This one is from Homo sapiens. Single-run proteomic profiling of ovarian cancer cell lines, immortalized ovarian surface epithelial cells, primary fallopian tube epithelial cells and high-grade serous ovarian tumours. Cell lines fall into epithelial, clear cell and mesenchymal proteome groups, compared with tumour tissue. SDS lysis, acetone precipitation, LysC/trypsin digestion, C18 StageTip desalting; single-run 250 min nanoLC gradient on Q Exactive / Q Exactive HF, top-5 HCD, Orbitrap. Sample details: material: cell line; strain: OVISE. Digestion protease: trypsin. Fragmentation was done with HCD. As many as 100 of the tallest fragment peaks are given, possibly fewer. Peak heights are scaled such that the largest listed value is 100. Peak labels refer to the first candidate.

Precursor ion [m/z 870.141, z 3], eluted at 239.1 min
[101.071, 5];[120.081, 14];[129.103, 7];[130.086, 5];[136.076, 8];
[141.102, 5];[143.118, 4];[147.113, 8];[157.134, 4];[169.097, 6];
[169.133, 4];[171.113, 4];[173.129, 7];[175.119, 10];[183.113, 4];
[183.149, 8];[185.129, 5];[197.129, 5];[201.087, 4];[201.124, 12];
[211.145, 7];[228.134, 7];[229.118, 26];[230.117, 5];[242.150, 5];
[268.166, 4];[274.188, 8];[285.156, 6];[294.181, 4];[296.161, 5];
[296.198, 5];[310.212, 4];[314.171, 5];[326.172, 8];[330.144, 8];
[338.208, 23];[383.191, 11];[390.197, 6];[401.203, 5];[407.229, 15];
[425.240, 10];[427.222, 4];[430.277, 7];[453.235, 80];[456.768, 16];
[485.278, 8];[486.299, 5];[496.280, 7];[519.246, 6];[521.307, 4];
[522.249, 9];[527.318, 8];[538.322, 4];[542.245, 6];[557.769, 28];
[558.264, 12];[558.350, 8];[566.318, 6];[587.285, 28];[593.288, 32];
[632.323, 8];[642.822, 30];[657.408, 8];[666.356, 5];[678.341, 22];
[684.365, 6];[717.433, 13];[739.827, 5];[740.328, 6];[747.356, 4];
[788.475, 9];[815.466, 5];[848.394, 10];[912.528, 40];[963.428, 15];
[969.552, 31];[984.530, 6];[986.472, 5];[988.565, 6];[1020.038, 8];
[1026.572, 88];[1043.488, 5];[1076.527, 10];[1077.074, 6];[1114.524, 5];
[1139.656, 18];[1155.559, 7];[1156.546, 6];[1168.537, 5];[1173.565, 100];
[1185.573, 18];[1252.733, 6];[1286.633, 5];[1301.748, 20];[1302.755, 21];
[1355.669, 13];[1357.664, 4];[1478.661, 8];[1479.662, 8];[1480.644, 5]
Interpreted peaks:
mz,ion
101.071,imm. Q
175.119,y1
228.134,internal LGG
242.150,internal LGA
274.188,y2
285.156,internal NLG
430.277,y4
456.768,y9 2+
485.278,y10 2+
657.408,y6
815.466,y8
912.528,y9
969.552,y10
986.472,b10
1026.572,y11
1043.488,b11
1114.524,b12
1139.656,y12
1168.537,b13-NH3
1185.573,b13
1252.733,y13
1355.669,b15
Call: GMGSGQLQNLGAAVAILGGPGTVQGVVR via the M+1 peak
Assignment confidence: 0.90
Next best: none found
Modified residues: none; Molecular formula: C111H191N35O35S; Explained intensity: 27%; Bonds covered: 14 of 27; Organism: Homo sapiens; Residues whose order the peaks leave open: G1-L10, V14-A15, G21-T22, V23-Q24, G25-V26